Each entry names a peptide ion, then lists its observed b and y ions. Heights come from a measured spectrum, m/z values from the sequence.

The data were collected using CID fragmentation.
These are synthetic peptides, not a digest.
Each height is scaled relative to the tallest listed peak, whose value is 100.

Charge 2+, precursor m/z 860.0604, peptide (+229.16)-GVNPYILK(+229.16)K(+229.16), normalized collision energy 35
(287.192, 12) (b1); (376.276, 54) (y1); (386.260, 18) (b2); (480.355, 2) (y4(2+)); (500.303, 58) (b3); (561.886, 6) (y5(2+));
(597.356, 6) (b4); (610.413, 48) (y6(2+)); (667.434, 14) (y7(2+)); (672.426, 62) (b8(2+)); (716.968, 18) (y8(2+)); (733.534, 34) (y2);
(760.419, 30) (b5); (846.618, 58) (y3); (873.503, 24) (b6); (959.702, 22) (y4); (986.587, 18) (b7); (1122.765, 12) (y5);
(1219.818, 100) (y6); (1333.861, 58) (y7); (1343.845, 22) (b8)

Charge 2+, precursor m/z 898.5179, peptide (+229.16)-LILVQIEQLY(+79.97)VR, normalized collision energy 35
(343.254, 67) (b1); (444.205, 9) (y6(2+)); (456.338, 64) (b2); (500.747, 7) (y7(2+)); (517.217, 29) (y3); (564.776, 5) (y8(2+));
(569.422, 76) (b3); (614.310, 8) (y9(2+)); (630.301, 36) (y4); (668.491, 84) (b4); (670.852, 9) (y10(2+)); (758.360, 15) (y5);
(796.549, 100) (b5); (887.402, 63) (y6); (909.633, 34) (b6); (1000.486, 60) (y7); (1038.676, 73) (b7); (1128.545, 14) (y8);
(1166.735, 32) (b8); (1227.613, 71) (y9); (1279.819, 23) (b9); (1340.697, 76) (y10); (1453.781, 58) (y11); (1522.848, 12) (b10);
(1621.917, 34) (b11)

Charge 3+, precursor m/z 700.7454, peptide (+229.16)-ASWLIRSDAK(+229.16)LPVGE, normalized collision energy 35
(301.207, 7) (b1); (304.150, 2) (y3); (388.239, 6) (b2); (401.203, 16) (y4); (471.795, 6) (y7(2+)); (478.798, 13) (b6(2+));
(514.287, 16) (y5); (522.314, 8) (b7(2+)); (529.308, 17) (y8(2+)); (572.824, 4) (y9(2+)); (574.319, 17) (b3); (579.827, 100) (b8(2+));
(615.346, 11) (b9(2+)); (650.875, 11) (y10(2+)); (687.403, 24) (b4); (707.417, 2) (y11(2+)); (763.959, 13) (y12(2+)); (793.975, 20) (b10(2+));
(800.487, 17) (b5); (850.517, 20) (b11(2+)); (856.998, 11) (y13(2+)); (871.545, 19) (y6); (899.043, 10) (b12(2+)); (900.514, 34) (y14(2+));
(942.582, 57) (y7); (948.577, 3) (b13(2+)); (956.588, 7) (b6); (977.088, 3) (b14(2+)); (1043.620, 1) (b7); (1057.609, 4) (y8);
(1144.641, 7) (y9); (1158.647, 7) (b8); (1229.684, 3) (b9)

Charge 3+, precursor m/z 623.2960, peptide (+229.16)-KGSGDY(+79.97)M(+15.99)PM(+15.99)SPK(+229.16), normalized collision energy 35
(376.276, 8) (y1); (402.728, 100) (y5(2+)); (415.287, 3) (b2); (459.202, 2) (b6(2+)); (473.328, 36) (y2); (476.246, 11) (y6(2+));
(502.319, 2) (b3); (532.720, 16) (b7(2+)); (559.340, 6) (b4); (560.361, 31) (y3); (581.246, 5) (b8(2+)); (597.760, 13) (y7(2+));
(654.764, 22) (b9(2+)); (674.367, 5) (b5); (698.280, 22) (b10(2+)); (707.396, 3) (y4); (727.301, 2) (y10(2+)); (746.806, 2) (b11(2+));
(804.449, 17) (y5); (917.397, 6) (b6); (1064.432, 42) (b7)

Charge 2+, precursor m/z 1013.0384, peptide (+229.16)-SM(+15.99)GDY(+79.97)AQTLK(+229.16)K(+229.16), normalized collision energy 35
(317.202, 4) (b1); (376.276, 42) (y1); (464.238, 17) (b2); (521.259, 2) (b3); (538.366, 2) (y5(2+)); (573.884, 2) (y6(2+));
(636.286, 71) (b4); (695.399, 16) (y7(2+)); (733.534, 53) (y2); (781.423, 12) (y9(2+)); (825.404, 30) (b10(2+)); (846.618, 32) (y3);
(854.941, 23) (y10(2+)); (879.316, 9) (b5); (947.665, 43) (y4); (950.353, 67) (b6); (1075.724, 21) (y5); (1078.411, 18) (b7);
(1146.761, 12) (y6); (1179.459, 3) (b8); (1292.543, 22) (b9); (1389.791, 100) (y7); (1504.818, 5) (y8); (1561.839, 28) (y9);
(1649.801, 19) (b10); (1708.875, 9) (y10)

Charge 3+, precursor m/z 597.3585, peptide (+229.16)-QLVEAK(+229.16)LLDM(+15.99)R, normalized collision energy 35
(322.154, 11) (y2); (358.229, 1) (b1); (546.326, 2) (y7(2+)); (564.363, 2) (b6(2+)); (570.381, 3) (b3); (620.905, 1) (b7(2+));
(677.447, 3) (b8(2+)); (699.424, 3) (b4); (716.923, 1) (y10(2+)); (734.961, 100) (b9(2+)); (770.461, 1) (b5); (808.478, 2) (b10(2+))

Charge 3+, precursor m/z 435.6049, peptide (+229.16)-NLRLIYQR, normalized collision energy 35
(175.119, 17) (y1); (233.624, 5) (y3(2+)); (290.166, 3) (y4(2+)); (303.178, 7) (y2); (307.203, 54) (b3(2+)); (344.213, 12) (b1);
(363.745, 13) (b4(2+)); (420.287, 29) (b5(2+)); (424.759, 5) (y6(2+)); (457.297, 23) (b2); (466.241, 53) (y3); (481.301, 9) (y7(2+));
(501.819, 69) (b6(2+)); (565.848, 100) (b7(2+)); (579.325, 30) (y4); (613.398, 1) (b3); (692.409, 35) (y5); (1002.630, 2) (b6)

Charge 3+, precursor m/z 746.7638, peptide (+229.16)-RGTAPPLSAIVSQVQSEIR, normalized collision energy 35
(288.203, 6) (y2); (356.719, 4) (b5(2+)); (405.245, 4) (b6(2+)); (417.246, 2) (y3); (461.787, 7) (b7(2+)); (473.751, 2) (y8(2+));
(504.278, 11) (y4); (505.303, 19) (b8(2+)); (523.285, 4) (y9(2+)); (540.822, 52) (b9(2+)); (579.828, 2) (y10(2+)); (597.364, 100) (b10(2+));
(615.378, 7) (b4); (632.336, 23) (y5); (646.898, 55) (b11(2+)); (658.862, 2) (y12(2+)); (690.414, 30) (b12(2+)); (712.430, 1) (b5);
(715.404, 4) (y13(2+)); (731.405, 29) (y6); (754.443, 15) (b13(2+)); (803.978, 18) (b14(2+)); (812.457, 5) (y15(2+)); (859.463, 17) (y7);
(868.007, 21) (b15(2+)); (911.523, 6) (b16(2+)); (922.567, 4) (b7); (946.495, 54) (y8); (976.044, 20) (b17(2+)); (1009.599, 3) (b8);
(1032.586, 7) (b18(2+)); (1045.564, 33) (y9); (1080.636, 8) (b9); (1158.648, 6) (y10); (1193.720, 4) (b10); (1229.685, 2) (y11);
(1292.789, 3) (b11); (1316.717, 3) (y12)

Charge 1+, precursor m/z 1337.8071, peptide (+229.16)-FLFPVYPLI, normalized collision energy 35
(377.239, 3) (b1); (490.323, 14) (b2); (505.302, 2) (y4); (637.391, 59) (b3); (701.423, 9) (y6); (734.444, 5) (b4);
(833.512, 38) (b5); (848.492, 5) (y7); (996.576, 100) (b6); (1093.628, 3) (b7); (1206.712, 13) (b8)